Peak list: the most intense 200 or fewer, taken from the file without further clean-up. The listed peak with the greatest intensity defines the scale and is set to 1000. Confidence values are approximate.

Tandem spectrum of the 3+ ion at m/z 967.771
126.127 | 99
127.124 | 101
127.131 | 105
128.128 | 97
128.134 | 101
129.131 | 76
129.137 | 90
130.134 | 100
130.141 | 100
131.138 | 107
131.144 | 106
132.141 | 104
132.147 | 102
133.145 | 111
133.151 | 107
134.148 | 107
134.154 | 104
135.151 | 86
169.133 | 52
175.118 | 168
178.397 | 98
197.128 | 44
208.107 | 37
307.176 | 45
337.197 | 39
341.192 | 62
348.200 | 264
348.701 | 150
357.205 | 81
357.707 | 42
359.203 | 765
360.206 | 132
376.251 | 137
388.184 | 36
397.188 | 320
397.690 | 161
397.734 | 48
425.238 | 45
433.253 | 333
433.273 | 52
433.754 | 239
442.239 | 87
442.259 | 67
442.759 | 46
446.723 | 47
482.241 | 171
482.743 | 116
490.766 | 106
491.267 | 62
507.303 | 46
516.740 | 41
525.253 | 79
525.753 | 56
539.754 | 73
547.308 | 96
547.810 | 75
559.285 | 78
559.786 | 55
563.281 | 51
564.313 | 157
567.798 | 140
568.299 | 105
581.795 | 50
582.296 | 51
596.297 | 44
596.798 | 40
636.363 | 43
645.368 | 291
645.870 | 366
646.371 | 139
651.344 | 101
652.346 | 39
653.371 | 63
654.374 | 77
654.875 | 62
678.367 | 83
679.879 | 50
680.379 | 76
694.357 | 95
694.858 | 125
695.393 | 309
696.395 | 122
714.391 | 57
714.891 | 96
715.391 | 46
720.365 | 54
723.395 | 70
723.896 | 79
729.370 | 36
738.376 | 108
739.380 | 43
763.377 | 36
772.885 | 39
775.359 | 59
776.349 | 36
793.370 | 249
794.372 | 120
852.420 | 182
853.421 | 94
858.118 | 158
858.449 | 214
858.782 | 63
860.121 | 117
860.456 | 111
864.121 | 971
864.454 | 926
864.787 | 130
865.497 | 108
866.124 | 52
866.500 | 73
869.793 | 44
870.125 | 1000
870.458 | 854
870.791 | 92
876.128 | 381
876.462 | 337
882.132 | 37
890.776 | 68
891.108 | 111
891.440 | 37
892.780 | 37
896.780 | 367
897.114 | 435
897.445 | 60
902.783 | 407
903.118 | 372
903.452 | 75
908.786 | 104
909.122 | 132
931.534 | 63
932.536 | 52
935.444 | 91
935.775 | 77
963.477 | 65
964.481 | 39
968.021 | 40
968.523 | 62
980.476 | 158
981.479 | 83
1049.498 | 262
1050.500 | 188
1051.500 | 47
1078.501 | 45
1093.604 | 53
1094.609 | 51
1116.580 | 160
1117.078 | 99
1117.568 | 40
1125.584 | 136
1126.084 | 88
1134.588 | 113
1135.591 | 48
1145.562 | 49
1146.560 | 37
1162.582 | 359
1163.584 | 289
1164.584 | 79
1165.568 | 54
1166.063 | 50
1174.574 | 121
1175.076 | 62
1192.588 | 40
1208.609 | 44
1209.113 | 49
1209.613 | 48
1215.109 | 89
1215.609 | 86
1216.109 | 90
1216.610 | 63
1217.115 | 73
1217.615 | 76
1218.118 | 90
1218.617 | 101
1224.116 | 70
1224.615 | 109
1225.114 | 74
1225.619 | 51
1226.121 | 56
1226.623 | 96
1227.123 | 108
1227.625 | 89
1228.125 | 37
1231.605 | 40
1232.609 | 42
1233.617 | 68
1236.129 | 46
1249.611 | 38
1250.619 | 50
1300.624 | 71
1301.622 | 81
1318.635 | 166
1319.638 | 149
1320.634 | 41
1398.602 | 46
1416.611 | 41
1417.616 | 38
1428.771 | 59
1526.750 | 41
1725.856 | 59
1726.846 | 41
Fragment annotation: {"175.118": "y1 +R", "359.203": "y3 +PS", "793.370": "y6 +PRT[Phospho]", "397.188": "y6^2", "446.723": "y7^2 +V", "963.477": "y8 +A", "482.241": "y8^2", "1078.501": "y9 +D", "539.754": "y9^2", "596.297": "y10^2 +L", "694.357": "y12^2 +PV", "376.251": "b1 +[TMTpro]-A", "433.273": "b2 +G", "564.313": "b3 +M", "651.344": "b4 +S", "738.376": "b5 +S", "852.420": "b6 +N", "980.476": "b7 +Q", "341.192": "y3-18", "442.239": "y4-98", "695.393": "y6-98", "775.359": "y6-18", "776.349": "y6-17", "348.200": "y6-98^2", "388.184": "y6-18^2", "397.734": "y7-98^2", "865.497": "y8-98", "433.253": "y8-98^2", "490.766": "y9-98^2", "1093.604": "y10-98", "547.308": "y10-98^2", "645.368": "y12-98^2", "720.365": "b5-18", "1049.498": "b8-98", "1162.582": "b9-98", "1249.611": "b10-98", "1416.611": "b11-98", "169.133": "internal PV-28", "197.128": "internal PV", "425.238": "internal PVLD", "126.127": "tag reporter", "127.124": "tag reporter", "127.131": "tag reporter", "128.128": "tag reporter", "128.134": "tag reporter", "129.131": "tag reporter", "129.137": "tag reporter", "130.134": "tag reporter", "130.141": "tag reporter", "131.138": "tag reporter", "131.144": "tag reporter", "132.141": "tag reporter", "132.147": "tag reporter", "133.145": "tag reporter", "133.151": "tag reporter", "134.148": "tag reporter", "134.154": "tag reporter", "135.151": "tag reporter", "348.701": "y6-98^2 iso1", "360.206": "y3 iso1", "397.690": "y6^2 iso1", "433.754": "y8-98^2 iso1", "482.743": "y8^2 iso1", "491.267": "y9-98^2 iso1", "547.810": "y10-98^2 iso1", "596.798": "y10^2 iso1", "645.870": "y12-98^2 iso1", "646.371": "y12-98^2 iso2", "652.346": "b4 iso1", "694.858": "y12^2 iso1", "696.395": "y6-98 iso1", "739.380": "b5 iso1", "794.372": "y6 iso1", "853.421": "b6 iso1", "866.500": "y8-98 iso1", "964.481": "y8 iso1", "981.479": "b7 iso1", "1050.500": "b8-98 iso1", "1051.500": "b8-98 iso2", "1094.609": "y10-98 iso1", "1163.584": "b9-98 iso1", "1164.584": "b9-98 iso2", "1250.619": "b10-98 iso1", "1417.616": "b11-98 iso1"}
Peptide call: [TMTpro]-AGMSSNQS[Phospho]ISS[Phospho]PVLDAVPRT[Phospho]PSR
Certainty: 90%
Chemical formula: C105[13C]7H193N32[15N]2O47P3S | Share of listed intensity explained: 43% | Species: Homo sapiens

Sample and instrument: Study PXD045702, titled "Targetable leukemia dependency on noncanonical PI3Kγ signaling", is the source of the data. The biological source of the sample is Homo sapiens. Urea lysis, reduction/alkylation, LysC/trypsin digestion, TMTpro-18plex labelling, Fe-NTA phosphopeptide enrichment (mini-phos), StageTip desalting; nanoLC on Accucore C18 column, Orbitrap Fusion Lumos with FAIMSpro, high-resolution MS2. Sample conditions: extract: phosphopeptide enrichment (Fe-NTA). Enzyme: trypsin. Fragmentation was carried out by HCD, with Orbitrap Fusion Lumos as the instrument.